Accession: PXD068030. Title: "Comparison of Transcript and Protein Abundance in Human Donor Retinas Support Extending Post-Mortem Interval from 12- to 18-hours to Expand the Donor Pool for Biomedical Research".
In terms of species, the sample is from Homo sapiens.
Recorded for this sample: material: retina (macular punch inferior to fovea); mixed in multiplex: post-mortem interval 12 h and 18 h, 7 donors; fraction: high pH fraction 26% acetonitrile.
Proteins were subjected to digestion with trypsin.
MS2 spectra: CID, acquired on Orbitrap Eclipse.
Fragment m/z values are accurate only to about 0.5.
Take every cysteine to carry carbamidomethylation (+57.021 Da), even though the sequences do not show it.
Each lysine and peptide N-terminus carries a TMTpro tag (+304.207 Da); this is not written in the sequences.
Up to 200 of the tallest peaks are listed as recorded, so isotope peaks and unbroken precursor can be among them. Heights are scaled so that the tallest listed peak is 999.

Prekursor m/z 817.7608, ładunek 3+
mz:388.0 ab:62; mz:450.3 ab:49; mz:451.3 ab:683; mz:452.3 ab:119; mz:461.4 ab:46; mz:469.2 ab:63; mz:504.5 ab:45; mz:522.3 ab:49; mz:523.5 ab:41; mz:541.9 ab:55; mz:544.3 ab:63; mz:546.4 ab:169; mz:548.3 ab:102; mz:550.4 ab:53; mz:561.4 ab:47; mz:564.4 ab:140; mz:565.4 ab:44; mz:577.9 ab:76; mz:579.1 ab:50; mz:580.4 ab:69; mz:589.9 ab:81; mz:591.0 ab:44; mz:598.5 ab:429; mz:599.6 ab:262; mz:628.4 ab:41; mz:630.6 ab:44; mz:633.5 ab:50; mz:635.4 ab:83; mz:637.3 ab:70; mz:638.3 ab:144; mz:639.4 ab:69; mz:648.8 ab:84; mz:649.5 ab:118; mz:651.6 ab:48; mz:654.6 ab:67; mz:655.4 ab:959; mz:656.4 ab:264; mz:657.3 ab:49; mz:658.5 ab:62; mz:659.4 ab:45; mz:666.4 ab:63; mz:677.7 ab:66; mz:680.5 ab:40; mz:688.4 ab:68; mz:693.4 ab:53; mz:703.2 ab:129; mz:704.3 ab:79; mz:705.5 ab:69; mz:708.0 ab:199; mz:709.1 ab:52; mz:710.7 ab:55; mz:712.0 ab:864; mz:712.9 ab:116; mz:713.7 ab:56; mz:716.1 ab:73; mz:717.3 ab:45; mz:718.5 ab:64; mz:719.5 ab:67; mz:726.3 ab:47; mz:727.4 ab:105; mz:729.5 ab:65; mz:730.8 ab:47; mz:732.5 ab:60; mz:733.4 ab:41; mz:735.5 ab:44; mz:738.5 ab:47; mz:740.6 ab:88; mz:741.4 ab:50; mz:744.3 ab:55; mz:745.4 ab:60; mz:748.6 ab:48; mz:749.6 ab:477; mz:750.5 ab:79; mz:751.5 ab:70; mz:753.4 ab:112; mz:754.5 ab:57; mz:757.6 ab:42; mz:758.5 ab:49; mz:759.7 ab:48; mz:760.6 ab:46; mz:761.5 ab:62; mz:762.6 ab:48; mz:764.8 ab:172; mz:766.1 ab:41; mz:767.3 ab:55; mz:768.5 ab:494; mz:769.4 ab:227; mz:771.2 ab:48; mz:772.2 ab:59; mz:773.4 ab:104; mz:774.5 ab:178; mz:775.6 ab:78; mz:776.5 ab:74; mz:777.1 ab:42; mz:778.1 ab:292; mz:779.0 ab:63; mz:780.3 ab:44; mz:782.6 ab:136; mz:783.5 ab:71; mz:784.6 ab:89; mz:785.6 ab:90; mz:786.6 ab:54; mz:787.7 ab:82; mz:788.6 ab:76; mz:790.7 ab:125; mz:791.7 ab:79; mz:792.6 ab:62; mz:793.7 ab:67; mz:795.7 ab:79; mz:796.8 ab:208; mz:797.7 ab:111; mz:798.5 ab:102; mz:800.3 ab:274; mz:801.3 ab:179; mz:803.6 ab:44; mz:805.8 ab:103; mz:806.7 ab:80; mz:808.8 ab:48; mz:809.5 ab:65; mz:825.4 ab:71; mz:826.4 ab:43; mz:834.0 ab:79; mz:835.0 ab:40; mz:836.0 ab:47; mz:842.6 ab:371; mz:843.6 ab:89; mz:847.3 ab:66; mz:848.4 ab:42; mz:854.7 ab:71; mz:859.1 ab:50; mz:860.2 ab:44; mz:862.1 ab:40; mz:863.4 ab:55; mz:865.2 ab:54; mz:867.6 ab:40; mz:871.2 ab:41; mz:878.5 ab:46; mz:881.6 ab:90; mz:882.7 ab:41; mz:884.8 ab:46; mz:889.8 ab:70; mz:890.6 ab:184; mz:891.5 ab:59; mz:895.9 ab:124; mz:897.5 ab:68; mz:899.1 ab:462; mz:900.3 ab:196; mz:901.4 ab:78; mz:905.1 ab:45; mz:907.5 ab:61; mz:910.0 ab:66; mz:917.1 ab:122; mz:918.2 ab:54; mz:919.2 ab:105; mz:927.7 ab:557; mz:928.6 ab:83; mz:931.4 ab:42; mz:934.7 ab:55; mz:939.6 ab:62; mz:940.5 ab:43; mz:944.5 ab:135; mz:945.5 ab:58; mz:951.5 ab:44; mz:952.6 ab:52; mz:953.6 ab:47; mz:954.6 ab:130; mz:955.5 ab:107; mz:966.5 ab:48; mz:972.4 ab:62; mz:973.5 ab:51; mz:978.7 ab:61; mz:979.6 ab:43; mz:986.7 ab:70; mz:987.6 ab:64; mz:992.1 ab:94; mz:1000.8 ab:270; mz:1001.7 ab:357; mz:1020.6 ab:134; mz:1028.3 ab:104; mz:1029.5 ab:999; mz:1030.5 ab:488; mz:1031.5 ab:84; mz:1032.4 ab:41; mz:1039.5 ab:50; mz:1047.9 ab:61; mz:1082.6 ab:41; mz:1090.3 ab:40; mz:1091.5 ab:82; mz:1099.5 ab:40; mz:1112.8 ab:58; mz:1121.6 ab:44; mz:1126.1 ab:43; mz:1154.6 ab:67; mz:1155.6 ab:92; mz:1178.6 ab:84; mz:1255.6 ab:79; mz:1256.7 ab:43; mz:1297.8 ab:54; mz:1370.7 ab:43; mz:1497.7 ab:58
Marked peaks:
- y1, 451.3
- y1 isotope, 452.3
- y2, 598.5
- b3, 638.3
- b3 isotope, 639.4
- y3, 655.4
- y3 isotope, 656.4
- y10++, 712.0
- b10-H2O++, 740.6
- b10++, 749.6
- b4, 753.4
- b4 isotope, 754.5
- y4, 768.5
- y4 isotope, 769.4
- b11++, 778.1
- b12++, 842.6
- y5, 897.5
- b13++, 899.1
- b14++, 927.7
- y6, 954.6
- b15-H2O++, 992.1
- b6, 1029.5
- b6 isotope, 1030.5
- y7, 1082.6
- b8, 1255.6
- b8 isotope, 1256.7
- b10, 1497.7
Rank 1: GLYDFEPENQGELGFK
Match confidence: very strong, 99%
Other candidates: none close
Modifications: only the fixed ones | Mass error: -0.4 ppm | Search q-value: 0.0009 | Taxon: Homo sapiens | Residues the ladder does not order: G1-Y3, F5-E6, P7-E8